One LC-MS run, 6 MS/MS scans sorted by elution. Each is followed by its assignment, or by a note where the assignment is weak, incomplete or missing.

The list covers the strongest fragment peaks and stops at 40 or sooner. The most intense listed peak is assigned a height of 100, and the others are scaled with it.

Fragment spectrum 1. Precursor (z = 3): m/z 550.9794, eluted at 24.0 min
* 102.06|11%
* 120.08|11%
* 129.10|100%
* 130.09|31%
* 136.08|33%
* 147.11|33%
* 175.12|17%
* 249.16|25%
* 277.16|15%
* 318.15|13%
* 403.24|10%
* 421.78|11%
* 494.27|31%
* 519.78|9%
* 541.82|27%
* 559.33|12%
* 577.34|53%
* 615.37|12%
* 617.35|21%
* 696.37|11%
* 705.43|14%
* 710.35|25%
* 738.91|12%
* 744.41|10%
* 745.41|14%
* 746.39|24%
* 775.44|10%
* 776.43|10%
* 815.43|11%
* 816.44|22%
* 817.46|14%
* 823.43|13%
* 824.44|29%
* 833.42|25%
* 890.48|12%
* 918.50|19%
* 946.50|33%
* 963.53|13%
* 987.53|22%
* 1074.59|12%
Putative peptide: IRAFEESLKPYGIK
Estimated confidence: 99%
Chemical formula: C77H123N19O21 | Calculated monoisotopic mass: 1649.9141 Da | Error: +1.4 ppm | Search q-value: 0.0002 | From protein: Acetolactate synthase small subunit (SAMN02745219_01103, A0A1M6E5A2) | Protein positions: 131-144
Identified fragments:
* 102.06|11% [immonium E]
* 120.08|11% [immonium F]
* 129.10|100% [y1-H2O]
* 130.09|31% [y1-NH3]
* 136.08|33% [immonium Y]
* 147.11|33% [y1]
* 175.12|17% [?]
* 249.16|25% [?]
* 277.16|15% [?]
* 318.15|13% [int PYG]
* 403.24|10% [?]
* 421.78|11% [?]
* 494.27|31% [?]
* 519.78|9% [?]
* 541.82|27% [?]
* 559.33|12% [?]
* 577.34|53% [y5]
* 615.37|12% [?]
* 617.35|21% [?]
* 696.37|11% [b12 2+]
* 705.43|14% [y6]
* 710.35|25% [?]
* 738.91|12% [?]
* 744.41|10% [?]
* 745.41|14% [?]
* 746.39|24% [b6]
* 775.44|10% [?]
* 776.43|10% [?]
* 815.43|11% [?]
* 816.44|22% [?]
* 817.46|14% [?]
* 823.43|13% [?]
* 824.44|29% [?]
* 833.42|25% [b7]
* 890.48|12% [?]
* 918.50|19% [a8]
* 946.50|33% [b8]
* 963.53|13% [?]
* 987.53|22% [?]
* 1074.59|12% [?]

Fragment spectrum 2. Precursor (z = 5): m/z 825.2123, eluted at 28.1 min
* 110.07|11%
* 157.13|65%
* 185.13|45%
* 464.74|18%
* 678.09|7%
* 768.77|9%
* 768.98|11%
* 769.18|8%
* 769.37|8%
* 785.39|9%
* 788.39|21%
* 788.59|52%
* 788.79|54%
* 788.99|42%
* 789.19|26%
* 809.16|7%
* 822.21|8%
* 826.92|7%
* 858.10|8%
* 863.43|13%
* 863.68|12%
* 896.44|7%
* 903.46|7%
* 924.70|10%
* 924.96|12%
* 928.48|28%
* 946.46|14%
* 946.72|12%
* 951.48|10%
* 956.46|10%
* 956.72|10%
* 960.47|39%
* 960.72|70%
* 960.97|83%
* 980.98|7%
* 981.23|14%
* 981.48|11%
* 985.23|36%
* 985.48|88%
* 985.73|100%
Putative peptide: AIVGSNMFAHESGIHADGALKNPKTYEAFHPEEVGLER
Estimated confidence: 60%
Other contenders: other, 40%
Identified fragments:
* 110.07|11% [immonium H]
* 157.13|65% [a2]
* 185.13|45% [b2]
* 464.74|18% [y8 2+]
* 678.09|7% [?]
* 768.77|9% [?]
* 768.98|11% [?]
* 769.18|8% [?]
* 769.37|8% [?]
* 785.39|9% [?]
* 788.39|21% [y36 5+]
* 788.59|52% [y36 5+ 13C]
* 788.79|54% [y36 5+ 13C2]
* 788.99|42% [y36 5+ 13C3]
* 789.19|26% [?]
* 809.16|7% [?]
* 822.21|8% [?]
* 826.92|7% [?]
* 858.10|8% [?]
* 863.43|13% [?]
* 863.68|12% [?]
* 896.44|7% [?]
* 903.46|7% [y24 3+]
* 924.70|10% [?]
* 924.96|12% [?]
* 928.48|28% [y8]
* 946.46|14% [?]
* 946.72|12% [?]
* 951.48|10% [y16 2+]
* 956.46|10% [?]
* 956.72|10% [?]
* 960.47|39% [?]
* 960.72|70% [?]
* 960.97|83% [?]
* 980.98|7% [b20-H2O 2+]
* 981.23|14% [?]
* 981.48|11% [b20-H2O 2+ 13C]
* 985.23|36% [?]
* 985.48|88% [?]
* 985.73|100% [?]

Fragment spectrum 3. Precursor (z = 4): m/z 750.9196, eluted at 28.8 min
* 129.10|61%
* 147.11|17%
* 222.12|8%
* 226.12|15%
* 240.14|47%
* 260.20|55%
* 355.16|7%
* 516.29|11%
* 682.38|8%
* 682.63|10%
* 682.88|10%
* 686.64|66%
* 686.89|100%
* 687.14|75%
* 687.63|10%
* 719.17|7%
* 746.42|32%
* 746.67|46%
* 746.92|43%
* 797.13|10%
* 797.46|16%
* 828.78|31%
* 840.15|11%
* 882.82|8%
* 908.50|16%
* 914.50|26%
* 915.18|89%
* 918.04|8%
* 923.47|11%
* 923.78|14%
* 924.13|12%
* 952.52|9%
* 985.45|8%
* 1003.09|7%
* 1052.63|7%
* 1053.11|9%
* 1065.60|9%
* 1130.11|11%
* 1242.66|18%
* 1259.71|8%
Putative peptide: EKPQEGEVVAVGPGRLLENGTRVPIDLK
Estimated confidence: 90%
Chemical formula: C131H222N38O42 | Calculated monoisotopic mass: 2999.6404 Da | Error: +3.0 ppm | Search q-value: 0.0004
Identified fragments:
* 129.10|61% [y1-H2O]
* 147.11|17% [y1]
* 222.12|8% [?]
* 226.12|15% [?]
* 240.14|47% [b2-H2O]
* 260.20|55% [y2]
* 355.16|7% [int PQE]
* 516.29|11% [?]
* 682.38|8% [?]
* 682.63|10% [?]
* 682.88|10% [?]
* 686.64|66% [?]
* 686.89|100% [?]
* 687.14|75% [?]
* 687.63|10% [?]
* 719.17|7% [?]
* 746.42|32% [p-H2O 4+]
* 746.67|46% [p-NH3 4+]
* 746.92|43% [p-NH3 4+ 13C]
* 797.13|10% [y23 3+]
* 797.46|16% [?]
* 828.78|31% [?]
* 840.15|11% [y24 3+]
* 882.82|8% [y25 3+]
* 908.50|16% [?]
* 914.50|26% [b26 3+]
* 915.18|89% [y26 3+]
* 918.04|8% [y17 2+]
* 923.47|11% [?]
* 923.78|14% [?]
* 924.13|12% [?]
* 952.52|9% [?]
* 985.45|8% [?]
* 1003.09|7% [y19 2+]
* 1052.63|7% [y20 2+]
* 1053.11|9% [?]
* 1065.60|9% [?]
* 1130.11|11% [?]
* 1242.66|18% [?]
* 1259.71|8% [y24 2+]

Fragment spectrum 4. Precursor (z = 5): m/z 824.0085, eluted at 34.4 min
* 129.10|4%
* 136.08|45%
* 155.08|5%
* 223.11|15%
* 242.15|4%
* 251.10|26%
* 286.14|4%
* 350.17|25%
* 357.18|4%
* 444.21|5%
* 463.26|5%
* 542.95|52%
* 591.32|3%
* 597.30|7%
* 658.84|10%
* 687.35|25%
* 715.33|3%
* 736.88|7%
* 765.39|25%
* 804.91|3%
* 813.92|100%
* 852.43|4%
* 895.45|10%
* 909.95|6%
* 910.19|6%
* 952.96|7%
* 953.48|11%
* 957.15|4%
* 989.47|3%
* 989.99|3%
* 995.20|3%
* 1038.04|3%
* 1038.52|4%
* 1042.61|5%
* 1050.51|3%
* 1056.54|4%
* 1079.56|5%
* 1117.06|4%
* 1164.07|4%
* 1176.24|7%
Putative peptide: SYVLQDEDGQINLAHSISAGLDYPGVGPEHSYLKETGR
Estimated confidence: 90%
Chemical formula: C180H275N49O62 | Calculated monoisotopic mass: 4114.9872 Da | Error: +4.6 ppm | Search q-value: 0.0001 | From protein: Tryptophan synthase beta chain (trpB, A0A1M6HGP1) | Protein positions: 286-323
Identified fragments:
* 129.10|4% [?]
* 136.08|45% [immonium Y]
* 155.08|5% [int PG]
* 223.11|15% [a2]
* 242.15|4% [int LQ]
* 251.10|26% [b2]
* 286.14|4% [int GLD]
* 350.17|25% [b3]
* 357.18|4% [int LQD]
* 444.21|5% [?]
* 463.26|5% [b4]
* 542.95|52% [y15 3+]
* 591.32|3% [b5]
* 597.30|7% [y16 3+]
* 658.84|10% [y11 2+]
* 687.35|25% [y12 2+]
* 715.33|3% [?]
* 736.88|7% [y13 2+]
* 765.39|25% [y14 2+]
* 804.91|3% [y15-H2O 2+]
* 813.92|100% [y15 2+]
* 852.43|4% [?]
* 895.45|10% [y16 2+]
* 909.95|6% [?]
* 910.19|6% [?]
* 952.96|7% [y17 2+]
* 953.48|11% [?]
* 957.15|4% [?]
* 989.47|3% [?]
* 989.99|3% [?]
* 995.20|3% [?]
* 1038.04|3% [?]
* 1038.52|4% [?]
* 1042.61|5% [?]
* 1050.51|3% [?]
* 1056.54|4% [?]
* 1079.56|5% [?]
* 1117.06|4% [y21 2+]
* 1164.07|4% [b22 2+]
* 1176.24|7% [b33 3+]

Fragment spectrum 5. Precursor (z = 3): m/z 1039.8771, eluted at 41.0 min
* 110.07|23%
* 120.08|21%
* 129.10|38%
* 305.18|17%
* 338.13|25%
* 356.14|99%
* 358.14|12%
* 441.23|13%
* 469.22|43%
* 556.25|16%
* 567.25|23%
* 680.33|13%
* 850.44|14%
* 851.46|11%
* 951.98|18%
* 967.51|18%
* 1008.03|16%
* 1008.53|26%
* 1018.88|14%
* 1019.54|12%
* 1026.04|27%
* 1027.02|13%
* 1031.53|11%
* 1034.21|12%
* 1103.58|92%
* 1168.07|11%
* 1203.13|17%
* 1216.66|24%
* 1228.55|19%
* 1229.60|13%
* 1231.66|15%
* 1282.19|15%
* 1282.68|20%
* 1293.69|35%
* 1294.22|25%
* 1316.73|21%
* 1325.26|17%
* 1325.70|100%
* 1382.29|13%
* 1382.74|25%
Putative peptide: MSHISTGGGASLEFLEGKVLPGVAVLM[Oxidation]DTGK
Estimated confidence: 90%
Chemical formula: C136H225N35O44S2 | Calculated monoisotopic mass: 3116.5886 Da | Error: +6.7 ppm | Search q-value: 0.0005 | From protein: Phosphoglycerate kinase (pgk, A0A1M6C497) | Protein positions: 365-395
Identified fragments:
* 110.07|23% [immonium H]
* 120.08|21% [immonium F]
* 129.10|38% [y1-H2O]
* 305.18|17% [y3]
* 338.13|25% [b3-H2O]
* 356.14|99% [b3]
* 358.14|12% [?]
* 441.23|13% [a4]
* 469.22|43% [b4]
* 556.25|16% [b5]
* 567.25|23% [y5]
* 680.33|13% [y6]
* 850.44|14% [y8]
* 851.46|11% [?]
* 951.98|18% [?]
* 967.51|18% [?]
* 1008.03|16% [b20 2+]
* 1008.53|26% [b20 2+ 13C]
* 1018.88|14% [?]
* 1019.54|12% [?]
* 1026.04|27% [?]
* 1027.02|13% [?]
* 1031.53|11% [?]
* 1034.21|12% [p-NH3 3+]
* 1103.58|92% [y11]
* 1168.07|11% [?]
* 1203.13|17% [?]
* 1216.66|24% [y12]
* 1228.55|19% [b13]
* 1229.60|13% [?]
* 1231.66|15% [?]
* 1282.19|15% [?]
* 1282.68|20% [?]
* 1293.69|35% [?]
* 1294.22|25% [?]
* 1316.73|21% [?]
* 1325.26|17% [?]
* 1325.70|100% [?]
* 1382.29|13% [?]
* 1382.74|25% [?]

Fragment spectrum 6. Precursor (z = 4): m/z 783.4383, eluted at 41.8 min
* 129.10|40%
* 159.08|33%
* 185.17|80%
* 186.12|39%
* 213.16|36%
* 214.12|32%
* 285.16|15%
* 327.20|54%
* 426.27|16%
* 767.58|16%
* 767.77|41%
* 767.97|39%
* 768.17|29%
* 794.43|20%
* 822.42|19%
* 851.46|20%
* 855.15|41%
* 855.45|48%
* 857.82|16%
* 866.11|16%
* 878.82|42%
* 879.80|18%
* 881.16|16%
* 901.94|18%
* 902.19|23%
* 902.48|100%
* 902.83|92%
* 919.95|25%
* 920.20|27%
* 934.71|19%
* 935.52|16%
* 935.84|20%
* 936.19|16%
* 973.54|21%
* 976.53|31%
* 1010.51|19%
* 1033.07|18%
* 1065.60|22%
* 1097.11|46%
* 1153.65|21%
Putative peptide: LVNVAAEQLGALHILVNNAGITRDNLVM[Oxidation]R
Estimated confidence: 90%
Chemical formula: C135H232N42O41S | Calculated monoisotopic mass: 3129.7081 Da | Error: +5.1 ppm | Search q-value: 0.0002 | From protein: 3-oxoacyl-[acyl-carrier-protein] reductase (SAMN02745219_01234, A0A1M6EL22) | Protein positions: 73-101
Identified fragments:
* 129.10|40% [?]
* 159.08|33% [?]
* 185.17|80% [a2]
* 186.12|39% [?]
* 213.16|36% [b2]
* 214.12|32% [?]
* 285.16|15% [int NVA]
* 327.20|54% [b3]
* 426.27|16% [b4]
* 767.58|16% [?]
* 767.77|41% [?]
* 767.97|39% [?]
* 768.17|29% [?]
* 794.43|20% [?]
* 822.42|19% [?]
* 851.46|20% [y15 2+]
* 855.15|41% [?]
* 855.45|48% [?]
* 857.82|16% [?]
* 866.11|16% [?]
* 878.82|42% [y24 3+]
* 879.80|18% [?]
* 881.16|16% [?]
* 901.94|18% [?]
* 902.19|23% [?]
* 902.48|100% [?]
* 902.83|92% [?]
* 919.95|25% [?]
* 920.20|27% [?]
* 934.71|19% [?]
* 935.52|16% [b18 2+]
* 935.84|20% [?]
* 936.19|16% [?]
* 973.54|21% [y27 3+]
* 976.53|31% [y17 2+]
* 1010.51|19% [?]
* 1033.07|18% [y18 2+]
* 1065.60|22% [?]
* 1097.11|46% [y20 2+]
* 1153.65|21% [y21 2+]

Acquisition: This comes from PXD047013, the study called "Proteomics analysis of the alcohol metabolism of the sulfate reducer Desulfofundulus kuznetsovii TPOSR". Sample organism: Desulfofundulus sp. TPOSR. The sample: strain: TPOSR (DSM 110707); genome: GCF_011393055.1; material: cells; treatment: lactate (20 mM) as electron donor; time: mid-exponential phase. Proteins were cut into peptides with trypsin. MS2 spectra: HCD, acquired on Orbitrap Exploris 480.